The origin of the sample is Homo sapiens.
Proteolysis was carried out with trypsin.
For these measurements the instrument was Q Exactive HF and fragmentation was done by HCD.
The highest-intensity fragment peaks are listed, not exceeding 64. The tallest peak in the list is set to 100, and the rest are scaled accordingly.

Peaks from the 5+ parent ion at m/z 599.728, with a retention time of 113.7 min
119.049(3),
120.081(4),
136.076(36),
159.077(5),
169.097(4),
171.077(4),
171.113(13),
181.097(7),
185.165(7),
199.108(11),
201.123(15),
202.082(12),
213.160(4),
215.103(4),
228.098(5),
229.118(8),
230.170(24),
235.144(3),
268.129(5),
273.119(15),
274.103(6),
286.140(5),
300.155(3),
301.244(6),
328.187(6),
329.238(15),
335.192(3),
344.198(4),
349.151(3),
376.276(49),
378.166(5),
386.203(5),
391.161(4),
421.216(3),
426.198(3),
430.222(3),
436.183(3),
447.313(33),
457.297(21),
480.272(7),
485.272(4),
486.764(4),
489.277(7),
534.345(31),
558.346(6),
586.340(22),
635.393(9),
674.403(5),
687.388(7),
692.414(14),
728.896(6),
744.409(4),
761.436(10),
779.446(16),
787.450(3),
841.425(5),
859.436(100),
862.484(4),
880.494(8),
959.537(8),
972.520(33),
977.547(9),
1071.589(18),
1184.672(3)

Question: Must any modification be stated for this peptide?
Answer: Yes, specifically a TMT 6/10/11-plex tag on the N-terminus and a TMT 6/10/11-plex tag on K25.

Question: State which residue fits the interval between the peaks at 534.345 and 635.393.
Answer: Difference 101.048, in line with threonine (T) (residue mass 101.048).

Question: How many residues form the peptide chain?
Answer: 25 amino acid residues.

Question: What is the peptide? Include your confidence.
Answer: (tmt)-VQETGDIVISNAYVDLAPTSGTSAK(tmt), probability 99%

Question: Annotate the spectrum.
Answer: 859.436 [b6], 376.276 [y1], 136.076 [imm. Y], 972.520 [b7], 447.313 [y2], 534.345 [y3], 230.170 [tag ion], 586.340 [b3], 457.297 [b2], 1071.589 [b8], 779.446 [y6], 201.123 [IS internal], 329.238 [b1], 273.119 [SNA internal], 692.414 [y5], 171.113 [PT-CO internal], 202.082 [SN internal], 199.108 [PT internal], 761.436 [y6-H2O], 977.547 [y8], 635.393 [y4], 959.537 [y8-H2O], 229.118 [DI internal], 880.494 [y7], 480.272 [y8-H2O^2], 185.165 [IV-CO internal], 489.277 [y8^2], 687.388 [b4], 181.097 [PT-H2O internal], 301.244 [a1], 274.103 [TGD internal], 558.346 [a3], 328.187 [DIV internal], 378.166 [YVD internal], 386.203 [ISNA internal], 674.403 [y5-H2O], 286.140 [GDI internal], 159.077 [TG internal], 841.425 [b6-H2O], 862.484 [y7-H2O], 213.160 [IV internal], 744.409 [b5], 215.103 [VD internal], 169.097 [AP internal], 436.183 [SNAY internal], 300.155 [DLA internal], 349.151 [NAY internal], 1184.672 [b9]

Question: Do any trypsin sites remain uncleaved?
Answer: Count: 0.